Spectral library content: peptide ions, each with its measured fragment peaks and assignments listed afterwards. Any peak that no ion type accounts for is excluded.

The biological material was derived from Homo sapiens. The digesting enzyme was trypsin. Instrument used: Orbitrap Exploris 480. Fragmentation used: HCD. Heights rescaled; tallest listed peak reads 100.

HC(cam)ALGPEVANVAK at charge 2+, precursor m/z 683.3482
110.071 100 <imm(H)>; 129.102 19 <y1-H2O>; 147.113 20 <y1>; 218.150 21 <y2>;
298.096 58 <b2>; 351.123 14 <b3-H2O>; 369.134 16 <b3>; 432.704 14 <b8²⁺>;
482.214 26 <b4>; 502.296 13 <y5>; 539.239 14 <b5>; 574.778 11 <b11²⁺>;
765.334 18 <b7>; 827.461 12 <y8>; 864.405 10 <b8>; 884.481 47 <y9>;
935.445 10 <b9>; 997.563 30 <y10>; 1049.475 21 <b10>; 1068.603 55 <y11>;
1228.641 38 <y12>
Probability: 0.99